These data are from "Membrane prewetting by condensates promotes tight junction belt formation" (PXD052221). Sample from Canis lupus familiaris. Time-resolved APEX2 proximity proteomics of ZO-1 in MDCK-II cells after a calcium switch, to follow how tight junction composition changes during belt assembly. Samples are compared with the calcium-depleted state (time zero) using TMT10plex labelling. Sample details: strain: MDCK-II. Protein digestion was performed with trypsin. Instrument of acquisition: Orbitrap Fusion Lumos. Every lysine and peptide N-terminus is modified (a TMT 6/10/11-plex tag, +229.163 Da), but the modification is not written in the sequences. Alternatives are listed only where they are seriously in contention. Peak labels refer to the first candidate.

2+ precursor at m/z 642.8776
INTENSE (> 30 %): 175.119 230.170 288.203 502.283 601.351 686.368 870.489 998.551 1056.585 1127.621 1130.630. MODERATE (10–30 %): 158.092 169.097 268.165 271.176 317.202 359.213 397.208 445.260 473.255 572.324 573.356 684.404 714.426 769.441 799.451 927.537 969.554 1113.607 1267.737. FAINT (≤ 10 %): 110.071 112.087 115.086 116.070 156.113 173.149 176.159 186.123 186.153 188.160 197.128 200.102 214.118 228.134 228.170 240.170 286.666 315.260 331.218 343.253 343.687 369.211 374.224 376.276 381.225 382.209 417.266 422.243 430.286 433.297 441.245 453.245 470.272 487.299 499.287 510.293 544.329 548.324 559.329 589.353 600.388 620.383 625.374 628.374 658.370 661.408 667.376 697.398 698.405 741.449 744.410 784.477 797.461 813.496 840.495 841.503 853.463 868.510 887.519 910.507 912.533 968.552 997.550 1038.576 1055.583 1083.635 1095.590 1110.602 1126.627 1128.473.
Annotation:
175.119,y1
288.203,y2
684.404,y6
840.495,y8
968.552,y10
317.202,b1
374.224,b2
445.260,b3
502.283,b4
601.351,b5
698.405,b6
769.441,b7
868.510,b8
997.550,b9
158.092,y1-NH3
271.176,y2-NH3
499.287,y4-NH3
667.376,y6-NH3
417.266,a3
573.356,a5
741.449,a7
969.554,a9
228.134,internal AGV
268.165,internal VPA
397.208,internal PAVE
510.293,internal PAVEL
112.087,immonium R-NH3
230.170,cleaved tag
Likeliest peptide: SGAGVPAVELR
Posterior probability: 99%
Molecular formula: C53[13C]4H98N15[15N]O17; Calculated mass: 1283.7400 Da; Precursor error: +0.5 ppm; Bond coverage: 10 of 10; Protein's organism: Canis lupus; Measured neutral mass: 1283.741 Da